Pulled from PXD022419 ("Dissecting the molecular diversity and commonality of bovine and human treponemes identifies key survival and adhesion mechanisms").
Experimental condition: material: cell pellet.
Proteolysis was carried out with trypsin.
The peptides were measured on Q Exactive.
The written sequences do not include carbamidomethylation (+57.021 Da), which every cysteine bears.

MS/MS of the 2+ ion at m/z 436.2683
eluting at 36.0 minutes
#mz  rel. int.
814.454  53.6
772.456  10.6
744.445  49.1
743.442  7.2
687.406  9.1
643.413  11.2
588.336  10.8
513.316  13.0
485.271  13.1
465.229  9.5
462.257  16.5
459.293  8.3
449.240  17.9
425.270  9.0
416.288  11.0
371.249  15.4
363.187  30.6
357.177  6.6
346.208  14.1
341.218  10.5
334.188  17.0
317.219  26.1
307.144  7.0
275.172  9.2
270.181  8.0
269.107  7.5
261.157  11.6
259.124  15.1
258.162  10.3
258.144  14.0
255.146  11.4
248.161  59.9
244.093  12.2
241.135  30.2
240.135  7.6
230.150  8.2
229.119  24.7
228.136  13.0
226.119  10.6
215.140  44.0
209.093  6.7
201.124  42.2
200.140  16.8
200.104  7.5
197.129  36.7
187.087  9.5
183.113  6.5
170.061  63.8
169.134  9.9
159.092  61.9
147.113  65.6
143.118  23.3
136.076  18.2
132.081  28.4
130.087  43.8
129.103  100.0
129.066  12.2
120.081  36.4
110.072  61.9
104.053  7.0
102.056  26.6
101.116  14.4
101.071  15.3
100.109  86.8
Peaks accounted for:
  147.113 y1
  317.219 y3
  416.288 y4
  643.413 y6
  772.456 y7
  229.119 b2
  129.103 y1-H2O
  130.087 y1-NH3
  201.124 a2
  102.056 imm E
Candidates, best first:
- VENLVGIK - 99%
Modified residues: none | Formula: C39H70N10O12 | Calculated mass: 870.5175 Da | Error: +5.2 ppm | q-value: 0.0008 | Measured neutral mass: 870.522 Da | Stretches of unproven order: N3-L4, G6-I7
Further peaks fit a co-eluting peptide: WVELAQK/2 at m/z 437.25, with y2 275.172, y3 346.208, y4 459.293, y5 588.336, y6 687.406